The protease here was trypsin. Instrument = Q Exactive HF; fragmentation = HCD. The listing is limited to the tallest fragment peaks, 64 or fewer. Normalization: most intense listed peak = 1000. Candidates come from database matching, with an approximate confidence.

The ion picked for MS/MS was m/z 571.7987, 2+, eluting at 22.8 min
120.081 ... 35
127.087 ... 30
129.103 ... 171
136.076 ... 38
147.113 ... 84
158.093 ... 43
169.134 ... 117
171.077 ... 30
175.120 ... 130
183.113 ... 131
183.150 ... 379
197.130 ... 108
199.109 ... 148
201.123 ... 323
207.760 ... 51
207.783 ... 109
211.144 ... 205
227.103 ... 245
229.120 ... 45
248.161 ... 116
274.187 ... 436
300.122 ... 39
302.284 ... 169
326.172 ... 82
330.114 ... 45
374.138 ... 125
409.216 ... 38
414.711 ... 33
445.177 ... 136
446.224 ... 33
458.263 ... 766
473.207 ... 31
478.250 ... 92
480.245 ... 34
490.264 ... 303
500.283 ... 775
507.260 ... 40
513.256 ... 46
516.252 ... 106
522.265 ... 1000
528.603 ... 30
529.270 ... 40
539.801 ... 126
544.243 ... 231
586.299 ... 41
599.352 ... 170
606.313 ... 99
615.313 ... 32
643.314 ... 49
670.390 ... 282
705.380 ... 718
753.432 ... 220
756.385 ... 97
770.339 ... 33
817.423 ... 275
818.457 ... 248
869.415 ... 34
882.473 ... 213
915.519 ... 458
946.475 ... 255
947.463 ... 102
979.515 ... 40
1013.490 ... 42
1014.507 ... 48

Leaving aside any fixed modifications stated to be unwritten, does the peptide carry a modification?
Yes, record oxidation on M4.

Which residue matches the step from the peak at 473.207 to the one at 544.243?
A gap of 71.036 fits alanine (A), residue mass 71.037.

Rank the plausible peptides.
VPEM(+15.99)AVPEVR
Estimated confidence: 0.99

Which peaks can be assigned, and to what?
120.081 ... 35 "unassigned"
127.087 ... 30 "unassigned"
129.103 ... 171 "unassigned"
136.076 ... 38 "unassigned"
147.113 ... 84 "unassigned"
158.093 ... 43 "y1-17"
169.134 ... 117 "a2"
171.077 ... 30 "unassigned"
175.120 ... 130 "y1"
183.113 ... 131 "unassigned"
183.150 ... 379 "unassigned"
197.130 ... 108 "b2"
199.109 ... 148 "unassigned"
201.123 ... 323 "unassigned"
207.760 ... 51 "unassigned"
207.783 ... 109 "unassigned"
211.144 ... 205 "unassigned"
227.103 ... 245 "unassigned"
229.120 ... 45 "unassigned"
248.161 ... 116 "unassigned"
274.187 ... 436 "y2"
300.122 ... 39 "unassigned"
302.284 ... 169 "unassigned"
326.172 ... 82 "b3"
330.114 ... 45 "unassigned"
374.138 ... 125 "int(PEM(+15.99))"
409.216 ... 38 "y7^2"
414.711 ... 33 "unassigned"
445.177 ... 136 "int(PEM(+15.99)A)"
446.224 ... 33 "unassigned"
458.263 ... 766 "unassigned"
473.207 ... 31 "b4"
478.250 ... 92 "unassigned"
480.245 ... 34 "b5-64"
490.264 ... 303 "y9-64^2"
500.283 ... 775 "y4"
507.260 ... 40 "unassigned"
513.256 ... 46 "y9-18^2"
516.252 ... 106 "a5"
522.265 ... 1000 "y9^2"
528.603 ... 30 "unassigned"
529.270 ... 40 "unassigned"
539.801 ... 126 "parent-64^2"
544.243 ... 231 "b5"
586.299 ... 41 "unassigned"
599.352 ... 170 "y5"
606.313 ... 99 "unassigned"
615.313 ... 32 "unassigned"
643.314 ... 49 "b6"
670.390 ... 282 "y6"
705.380 ... 718 "unassigned"
753.432 ... 220 "y7-64"
756.385 ... 97 "unassigned"
770.339 ... 33 "unassigned"
817.423 ... 275 "y7"
818.457 ... 248 "unassigned"
869.415 ... 34 "b8"
882.473 ... 213 "y8-64"
915.519 ... 458 "unassigned"
946.475 ... 255 "y8"
947.463 ... 102 "unassigned"
979.515 ... 40 "unassigned"
1013.490 ... 42 "unassigned"
1014.507 ... 48 "unassigned"